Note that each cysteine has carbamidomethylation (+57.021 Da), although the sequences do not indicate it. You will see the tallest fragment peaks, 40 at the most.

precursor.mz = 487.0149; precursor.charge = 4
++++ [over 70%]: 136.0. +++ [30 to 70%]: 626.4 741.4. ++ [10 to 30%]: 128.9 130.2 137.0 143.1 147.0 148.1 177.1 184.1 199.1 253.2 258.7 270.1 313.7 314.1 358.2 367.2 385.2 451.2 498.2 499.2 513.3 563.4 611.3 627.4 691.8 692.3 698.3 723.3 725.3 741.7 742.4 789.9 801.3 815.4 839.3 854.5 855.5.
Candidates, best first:
1. YGFIAHECILDLRPLK (0.90)
Elemental formula: C90H141N23O23S; Calculated monoisotopic mass: 1944.0291 Da; Explained intensity: 38%; Backbone bonds with an ion: 6 of 15; Organism: Trichodesmium erythraeum; Precursor neutral mass: 1944.030 Da
Peak labels: 136.0 [Imm-Y] | 741.4 [y(6)] | 626.4 [y(5)] | 147.0 [y(1)] | 854.5 [y(7)] | 855.5 [y(7)+i] | 313.7 [y(5)^2] | 789.9 [y(13)^2] | 513.3 [y(4)] | 723.3 [y(6)-H2O]

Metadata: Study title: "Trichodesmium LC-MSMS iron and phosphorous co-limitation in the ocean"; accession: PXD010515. Taxonomy: Trichodesmium erythraeum IMS101. Recorded for this sample: strain: IMS101. The protease here was trypsin. MS used: Orbitrap Fusion. Fragments were measured at unit resolution, so match them within 0.5 m/z.